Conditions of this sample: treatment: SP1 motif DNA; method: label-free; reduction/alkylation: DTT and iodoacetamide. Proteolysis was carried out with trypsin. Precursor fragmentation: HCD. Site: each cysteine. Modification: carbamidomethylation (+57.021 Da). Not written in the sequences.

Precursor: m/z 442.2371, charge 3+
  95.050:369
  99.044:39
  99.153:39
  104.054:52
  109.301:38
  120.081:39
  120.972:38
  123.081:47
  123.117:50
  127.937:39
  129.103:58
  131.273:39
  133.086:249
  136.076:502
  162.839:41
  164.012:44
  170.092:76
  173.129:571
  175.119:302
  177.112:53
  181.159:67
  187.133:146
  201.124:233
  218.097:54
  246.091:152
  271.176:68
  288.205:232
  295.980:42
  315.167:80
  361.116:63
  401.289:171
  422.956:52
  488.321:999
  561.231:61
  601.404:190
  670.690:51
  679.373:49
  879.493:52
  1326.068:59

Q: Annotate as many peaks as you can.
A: {"175.119": "y1", "288.205": "y2", "401.289": "y3", "488.321": "y4", "601.404": "y5", "879.493": "y7", "201.124": "b2", "315.167": "b3", "561.231": "b5", "271.176": "y2-NH3", "173.129": "a2", "218.097": "int. NM-CO", "246.091": "int. NM", "361.116": "int. NMD", "104.054": "immonium M", "136.076": "immonium Y"}

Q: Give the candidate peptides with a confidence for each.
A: TVNMDYLSLLR
ID confidence: 0.99

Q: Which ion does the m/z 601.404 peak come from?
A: The ion at m/z 601.404 is y5, corresponding to the last 5 residues (LSLLR), charge 1+.